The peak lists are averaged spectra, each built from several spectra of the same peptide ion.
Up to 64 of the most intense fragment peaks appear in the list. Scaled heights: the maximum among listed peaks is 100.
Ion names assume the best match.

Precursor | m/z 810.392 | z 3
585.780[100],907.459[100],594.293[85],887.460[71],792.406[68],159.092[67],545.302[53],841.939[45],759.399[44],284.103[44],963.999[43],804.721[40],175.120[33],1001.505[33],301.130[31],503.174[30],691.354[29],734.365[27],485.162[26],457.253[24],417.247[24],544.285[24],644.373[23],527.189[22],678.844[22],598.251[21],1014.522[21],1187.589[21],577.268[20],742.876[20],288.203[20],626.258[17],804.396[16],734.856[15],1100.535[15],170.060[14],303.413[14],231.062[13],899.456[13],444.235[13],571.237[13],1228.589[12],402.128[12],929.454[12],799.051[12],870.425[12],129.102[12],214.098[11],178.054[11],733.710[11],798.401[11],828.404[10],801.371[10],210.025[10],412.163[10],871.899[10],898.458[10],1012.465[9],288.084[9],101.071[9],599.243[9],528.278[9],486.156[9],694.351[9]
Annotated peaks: [(101.071, "immonium Q"), (175.120, "y1"), (231.062, "b2"), (288.084, "b3"), (402.128, "b4"), (457.253, "y4"), (485.162, "b5-H2O"), (486.156, "b5-NH3"), (503.174, "b5"), (544.285, "y5"), (598.251, "b6-H2O"), (678.844, "y12++"), (691.354, "y6"), (733.710, "y20+++"), (734.365, "y13-NH3++"), (734.856, "y13-NH3++ M+1"), (742.876, "y13++"), (792.406, "y14++"), (801.371, "b15++"), (804.396, "precursor-H2O+++"), (804.721, "precursor-NH3+++"), (828.404, "y7"), (841.939, "y15++"), (898.458, "y16-H2O++"), (907.459, "y16++"), (929.454, "y8"), (963.999, "y17++"), (1014.522, "y18++"), (1100.535, "y10"), (1228.589, "y11")]
Rank 1: DDGNTIMVVQKQGNTHFSPGQR (very high)
PTMs: none
Elemental formula: C101H161N33O35S
Monoisotopic mass: 2428.1554 Da
Intensity explained: 46%
Order not fixed by the main ion series: G13-N14, P19-Q21

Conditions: The sample is from Escherichia coli. The fragmentation method was HCD.